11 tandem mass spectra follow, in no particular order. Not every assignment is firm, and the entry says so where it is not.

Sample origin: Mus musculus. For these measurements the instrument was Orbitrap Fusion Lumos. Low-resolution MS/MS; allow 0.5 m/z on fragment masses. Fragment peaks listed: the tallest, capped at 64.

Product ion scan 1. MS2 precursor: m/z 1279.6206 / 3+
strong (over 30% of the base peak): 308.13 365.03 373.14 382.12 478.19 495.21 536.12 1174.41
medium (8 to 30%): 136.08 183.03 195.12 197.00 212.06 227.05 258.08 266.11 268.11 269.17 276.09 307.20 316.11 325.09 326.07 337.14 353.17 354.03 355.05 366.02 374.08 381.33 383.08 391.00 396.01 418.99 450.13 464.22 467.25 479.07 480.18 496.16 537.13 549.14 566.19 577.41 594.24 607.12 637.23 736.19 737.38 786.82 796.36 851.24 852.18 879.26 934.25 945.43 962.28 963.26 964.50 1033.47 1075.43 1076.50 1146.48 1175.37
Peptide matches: unidentified

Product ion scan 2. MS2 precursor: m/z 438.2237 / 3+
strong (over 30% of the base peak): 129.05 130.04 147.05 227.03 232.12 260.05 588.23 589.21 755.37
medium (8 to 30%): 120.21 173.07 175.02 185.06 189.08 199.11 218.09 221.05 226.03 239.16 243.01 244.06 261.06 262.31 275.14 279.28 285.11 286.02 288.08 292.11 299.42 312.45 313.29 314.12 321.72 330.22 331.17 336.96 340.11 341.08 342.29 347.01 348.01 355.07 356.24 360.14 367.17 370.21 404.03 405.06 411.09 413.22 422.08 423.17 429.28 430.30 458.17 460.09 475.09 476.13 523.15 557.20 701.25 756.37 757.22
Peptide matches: not identified

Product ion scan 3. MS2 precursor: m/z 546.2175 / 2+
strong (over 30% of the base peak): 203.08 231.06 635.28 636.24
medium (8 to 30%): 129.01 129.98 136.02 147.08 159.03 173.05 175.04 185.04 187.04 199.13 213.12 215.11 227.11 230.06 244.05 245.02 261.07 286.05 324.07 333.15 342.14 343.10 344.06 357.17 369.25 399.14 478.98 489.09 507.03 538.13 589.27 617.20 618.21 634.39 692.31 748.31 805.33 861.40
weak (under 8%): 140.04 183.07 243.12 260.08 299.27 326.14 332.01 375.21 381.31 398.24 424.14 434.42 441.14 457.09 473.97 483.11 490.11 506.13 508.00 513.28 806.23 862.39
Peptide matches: no reliable match

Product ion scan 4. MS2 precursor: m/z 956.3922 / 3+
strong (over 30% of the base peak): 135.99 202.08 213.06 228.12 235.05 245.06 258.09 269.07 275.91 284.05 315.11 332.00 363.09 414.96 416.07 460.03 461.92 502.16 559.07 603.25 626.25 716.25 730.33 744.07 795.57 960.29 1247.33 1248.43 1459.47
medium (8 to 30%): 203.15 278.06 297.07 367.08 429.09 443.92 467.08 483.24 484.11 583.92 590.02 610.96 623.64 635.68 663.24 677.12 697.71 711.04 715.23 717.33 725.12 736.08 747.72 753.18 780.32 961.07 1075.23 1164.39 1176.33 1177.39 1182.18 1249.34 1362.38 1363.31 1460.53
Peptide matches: none found

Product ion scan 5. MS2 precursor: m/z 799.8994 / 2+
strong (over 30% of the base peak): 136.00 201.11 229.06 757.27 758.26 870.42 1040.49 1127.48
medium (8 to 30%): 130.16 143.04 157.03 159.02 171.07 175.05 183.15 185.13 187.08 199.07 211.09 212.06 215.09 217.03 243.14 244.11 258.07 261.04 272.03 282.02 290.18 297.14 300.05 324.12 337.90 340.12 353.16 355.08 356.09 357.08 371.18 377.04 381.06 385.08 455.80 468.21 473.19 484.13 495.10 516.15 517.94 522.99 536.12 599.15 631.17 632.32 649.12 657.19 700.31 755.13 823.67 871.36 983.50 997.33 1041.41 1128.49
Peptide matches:
* DLYS(+79.97)GLIGPLIVCR | likely
* DLY(+79.97)SGLIGPLIVCR | unlikely
Peak labels (first sequence): 175.05: y1 | 377.04: y3 | 700.31: y6 | 757.27: y7 | 870.42: y8 | 983.50: y9 | 1040.49: y10 | 229.06: b2 | 157.03: y1-18 | 261.04: y2-17 | 473.19: y4-17 | 211.09: b2-18 | 631.17: b6-98 | 201.11: a2 | 136.00: Imm-Y | 758.26: y7 iso1 | 871.36: y8 iso1 | 1041.41: y10 iso1

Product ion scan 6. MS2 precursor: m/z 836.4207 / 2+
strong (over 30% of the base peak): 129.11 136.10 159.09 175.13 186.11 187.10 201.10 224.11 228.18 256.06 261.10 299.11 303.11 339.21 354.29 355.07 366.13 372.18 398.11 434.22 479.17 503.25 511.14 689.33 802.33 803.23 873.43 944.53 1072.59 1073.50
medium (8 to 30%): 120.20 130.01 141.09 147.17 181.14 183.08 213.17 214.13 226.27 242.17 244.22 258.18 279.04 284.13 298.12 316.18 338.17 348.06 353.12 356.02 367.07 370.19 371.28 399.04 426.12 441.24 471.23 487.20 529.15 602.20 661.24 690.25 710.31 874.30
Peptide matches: no confident match

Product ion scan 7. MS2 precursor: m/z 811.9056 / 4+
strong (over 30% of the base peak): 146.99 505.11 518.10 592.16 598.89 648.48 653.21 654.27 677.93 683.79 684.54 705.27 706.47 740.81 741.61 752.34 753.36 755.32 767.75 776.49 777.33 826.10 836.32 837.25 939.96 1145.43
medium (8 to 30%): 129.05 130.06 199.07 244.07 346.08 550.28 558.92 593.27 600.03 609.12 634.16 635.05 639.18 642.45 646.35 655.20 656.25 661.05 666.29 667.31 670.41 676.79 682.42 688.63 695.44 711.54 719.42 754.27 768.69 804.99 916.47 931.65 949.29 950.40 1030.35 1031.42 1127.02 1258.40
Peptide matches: no confident match

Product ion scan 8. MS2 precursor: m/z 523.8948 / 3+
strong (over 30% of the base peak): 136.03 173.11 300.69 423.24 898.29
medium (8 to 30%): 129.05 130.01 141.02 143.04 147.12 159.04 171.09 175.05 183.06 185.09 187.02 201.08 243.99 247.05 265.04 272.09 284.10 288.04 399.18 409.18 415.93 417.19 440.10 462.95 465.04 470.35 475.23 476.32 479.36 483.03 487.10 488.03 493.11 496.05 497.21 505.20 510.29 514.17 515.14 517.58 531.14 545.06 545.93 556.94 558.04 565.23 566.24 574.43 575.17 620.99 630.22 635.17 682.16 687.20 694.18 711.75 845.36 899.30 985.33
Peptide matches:
* RDS(+79.97)GGGGGRGGSSAGPR with an M+2 precursor | possible
Peak labels: 175.05: y1 | 487.10: y5 | 574.43: y6 | 565.23: y14^2+ | 496.05: b4 | 171.09: b3-98^2+ | 129.05: a1 | 272.09: y2 or b2

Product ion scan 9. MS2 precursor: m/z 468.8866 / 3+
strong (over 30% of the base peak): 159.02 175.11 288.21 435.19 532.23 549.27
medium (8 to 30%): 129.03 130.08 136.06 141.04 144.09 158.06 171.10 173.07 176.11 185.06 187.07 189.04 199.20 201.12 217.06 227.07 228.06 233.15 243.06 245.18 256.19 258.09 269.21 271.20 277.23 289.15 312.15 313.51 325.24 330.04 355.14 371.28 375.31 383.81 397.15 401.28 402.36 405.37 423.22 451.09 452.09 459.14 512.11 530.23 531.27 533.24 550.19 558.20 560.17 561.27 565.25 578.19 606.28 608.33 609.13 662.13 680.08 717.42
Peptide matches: none found

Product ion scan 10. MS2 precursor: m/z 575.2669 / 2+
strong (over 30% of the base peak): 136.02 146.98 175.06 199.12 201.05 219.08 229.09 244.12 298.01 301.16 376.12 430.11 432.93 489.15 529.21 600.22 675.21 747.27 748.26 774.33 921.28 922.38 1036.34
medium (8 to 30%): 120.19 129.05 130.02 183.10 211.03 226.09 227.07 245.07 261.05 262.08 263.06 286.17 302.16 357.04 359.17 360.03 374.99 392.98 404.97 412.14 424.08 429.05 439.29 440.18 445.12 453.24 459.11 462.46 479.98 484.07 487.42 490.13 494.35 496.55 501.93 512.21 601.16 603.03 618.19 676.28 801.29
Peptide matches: no reliable match

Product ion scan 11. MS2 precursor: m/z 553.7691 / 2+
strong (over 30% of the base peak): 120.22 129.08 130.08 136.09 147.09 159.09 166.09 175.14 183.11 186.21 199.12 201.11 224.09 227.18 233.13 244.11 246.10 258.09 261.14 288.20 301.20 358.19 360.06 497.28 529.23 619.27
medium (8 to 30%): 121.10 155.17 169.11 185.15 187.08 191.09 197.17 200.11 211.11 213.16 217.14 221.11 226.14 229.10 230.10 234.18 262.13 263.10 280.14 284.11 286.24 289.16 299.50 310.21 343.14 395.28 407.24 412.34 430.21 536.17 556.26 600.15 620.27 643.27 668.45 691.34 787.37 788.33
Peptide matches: no reliable match